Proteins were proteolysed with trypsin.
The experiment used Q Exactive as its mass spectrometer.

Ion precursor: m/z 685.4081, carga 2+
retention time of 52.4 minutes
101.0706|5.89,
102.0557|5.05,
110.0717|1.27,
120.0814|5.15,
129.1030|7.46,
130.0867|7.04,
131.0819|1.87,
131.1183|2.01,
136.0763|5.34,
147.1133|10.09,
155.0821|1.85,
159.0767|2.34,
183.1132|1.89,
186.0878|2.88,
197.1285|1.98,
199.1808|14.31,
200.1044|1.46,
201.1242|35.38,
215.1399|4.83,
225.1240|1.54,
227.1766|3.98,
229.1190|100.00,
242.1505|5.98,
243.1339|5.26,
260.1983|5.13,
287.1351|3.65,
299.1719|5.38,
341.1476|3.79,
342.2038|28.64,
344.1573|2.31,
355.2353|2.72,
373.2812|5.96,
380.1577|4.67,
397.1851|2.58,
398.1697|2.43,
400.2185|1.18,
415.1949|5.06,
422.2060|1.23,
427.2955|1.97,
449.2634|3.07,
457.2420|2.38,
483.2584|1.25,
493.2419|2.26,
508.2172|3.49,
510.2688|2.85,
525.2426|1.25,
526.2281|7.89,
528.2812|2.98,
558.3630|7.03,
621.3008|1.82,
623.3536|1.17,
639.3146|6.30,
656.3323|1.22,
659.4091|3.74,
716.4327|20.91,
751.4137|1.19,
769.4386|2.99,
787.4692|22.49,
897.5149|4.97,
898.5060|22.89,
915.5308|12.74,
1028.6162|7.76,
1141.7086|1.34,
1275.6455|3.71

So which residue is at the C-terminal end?
Lysine (K).

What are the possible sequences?
- VELIQAGTGQLLK	very high, 99%

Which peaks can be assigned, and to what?
101.0706,Imm-Q
102.0557,Imm-E
129.1030,y1-H2O
130.0867,y1-NH3
131.0819,internal-GT-CO
147.1133,y1
159.0767,internal-GT
186.0878,internal-GQ
199.1808,internal-LI-CO
200.1044,internal-QA
201.1242,a2
215.1399,internal-EL-CO
225.1240,internal-EL-H2O
227.1766,internal-LI
229.1190,b2
242.1505,internal-IQ
243.1339,internal-EL
260.1983,y2
287.1351,internal-TGQ
299.1719,internal-GQL
342.2038,b3
344.1573,internal-GTGQ
355.2353,internal-LIQ
373.2812,y3
400.2185,internal-TGQL
449.2634,y9-H2O++
558.3630,y5
659.4091,y6
716.4327,y7
787.4692,y8
897.5149,y9-H2O
898.5060,y9-NH3
915.5308,y9
1028.6162,y10
1141.7086,y11